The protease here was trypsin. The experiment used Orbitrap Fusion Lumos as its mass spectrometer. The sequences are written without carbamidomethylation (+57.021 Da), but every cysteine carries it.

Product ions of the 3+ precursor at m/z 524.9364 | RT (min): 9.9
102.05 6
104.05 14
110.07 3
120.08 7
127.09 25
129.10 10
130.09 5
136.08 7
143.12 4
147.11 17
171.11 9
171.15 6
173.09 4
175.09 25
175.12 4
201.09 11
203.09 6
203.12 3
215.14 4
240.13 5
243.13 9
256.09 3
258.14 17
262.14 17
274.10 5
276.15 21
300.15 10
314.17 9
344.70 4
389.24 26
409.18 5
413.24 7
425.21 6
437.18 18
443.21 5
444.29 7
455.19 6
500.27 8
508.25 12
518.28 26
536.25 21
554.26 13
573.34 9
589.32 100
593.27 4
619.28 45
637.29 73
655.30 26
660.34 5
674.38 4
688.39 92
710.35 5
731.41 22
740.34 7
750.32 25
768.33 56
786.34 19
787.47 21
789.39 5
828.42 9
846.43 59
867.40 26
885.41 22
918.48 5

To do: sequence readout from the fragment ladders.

The precursor is at m/z 524.9364, its charge is 3+, and its neutral mass is 1571.787 Da.

y series, reading in from the C-terminus, initial value water plus a proton (19.018):
y1 147.11: +128.09 = K
y2 276.15: +129.04 = E
y3 389.24: +113.09 = L/I
y4 518.28: +129.04 = E
y5 589.32: +71.04 = A
y6 688.39: +99.07 = V
From the last y ion to the whole peptide (MH+): 884.40 = an unassigned stretch

b ladder, starting at 1.007 for a proton, read from the N-terminus:
b? 455.19: +454.18 = an unassigned stretch
b? 554.26: +99.07 = V
b? 655.30: +101.04 = T
b? 786.34: +131.04 = M
b? 885.41: +99.07 = V

These singly charged ions give only part of the sequence: [gap 454.18]VTMVVAELEK. L stands for leucine or isoleucine, which have the same mass.

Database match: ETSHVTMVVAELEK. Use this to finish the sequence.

ETSH weighs 454.181, for the gap of 454.18.
Peptide mass: 1571.787 Da (calculated).

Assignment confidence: 0.99
Peak assignments:
mz,ion
589.32,y5
688.39,y6
637.29,b6-H2O
768.33,b7-H2O
518.28,y4
655.30,b6
867.40,b8-H2O
389.24,y3
885.41,b8
276.15,y2
536.25,b5-H2O
786.34,b7
437.18,b4-H2O
258.14,y2-H2O
147.11,y1
104.05,imm(M)
554.26,b5
201.09,internal AE
300.15,internal VAE
129.10,y1-H2O
314.17,internal AEL
243.13,internal EL
171.11,internal VA
500.27,y4-H2O
413.24,internal VAEL
425.21,internal TSHV
455.19,b4
102.05,a1
443.21,b8²⁺
130.09,y1-NH3
173.09,internal AE-CO
143.12,internal VA-CO
215.14,internal EL-CO
344.70,y6²⁺
110.07,imm(H)